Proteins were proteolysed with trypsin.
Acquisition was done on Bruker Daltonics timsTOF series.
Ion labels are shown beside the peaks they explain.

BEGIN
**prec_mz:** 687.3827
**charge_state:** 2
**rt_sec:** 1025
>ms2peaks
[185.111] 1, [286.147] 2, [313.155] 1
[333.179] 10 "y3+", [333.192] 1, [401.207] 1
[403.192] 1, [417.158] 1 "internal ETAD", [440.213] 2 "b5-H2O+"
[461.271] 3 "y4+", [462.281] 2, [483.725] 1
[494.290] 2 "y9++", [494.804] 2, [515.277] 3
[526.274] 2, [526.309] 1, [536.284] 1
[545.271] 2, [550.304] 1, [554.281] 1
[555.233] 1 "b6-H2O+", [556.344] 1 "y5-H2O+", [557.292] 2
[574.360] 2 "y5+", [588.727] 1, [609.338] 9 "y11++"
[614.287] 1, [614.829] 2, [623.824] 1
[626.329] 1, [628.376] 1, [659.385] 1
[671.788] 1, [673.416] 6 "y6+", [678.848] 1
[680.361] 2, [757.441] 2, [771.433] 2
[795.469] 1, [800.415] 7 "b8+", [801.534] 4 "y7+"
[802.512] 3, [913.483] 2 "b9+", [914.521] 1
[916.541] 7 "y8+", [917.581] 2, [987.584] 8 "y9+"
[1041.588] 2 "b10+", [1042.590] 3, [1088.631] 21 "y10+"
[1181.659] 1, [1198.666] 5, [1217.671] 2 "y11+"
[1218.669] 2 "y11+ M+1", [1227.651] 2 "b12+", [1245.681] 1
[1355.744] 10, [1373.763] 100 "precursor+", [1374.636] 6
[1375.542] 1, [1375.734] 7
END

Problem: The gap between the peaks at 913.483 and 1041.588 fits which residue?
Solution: The step is 128.105; lysine (K) has residue mass 128.095 and matches it.

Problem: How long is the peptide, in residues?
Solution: Peptide length = 13 residues.

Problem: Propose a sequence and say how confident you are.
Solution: GVETADKVLKGEK
Estimated probability: 0.99

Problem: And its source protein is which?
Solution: Ribose import binding protein RbsB (rbsB, P02925, Escherichia coli), residues 269 to 281.

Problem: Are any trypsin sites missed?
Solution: 2, located after K7 and K10.

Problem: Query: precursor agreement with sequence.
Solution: Taking 687.3854 as the calculated m/z, the error equals -3.9 ppm.

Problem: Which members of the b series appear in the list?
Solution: b8, b9, b10 and b12.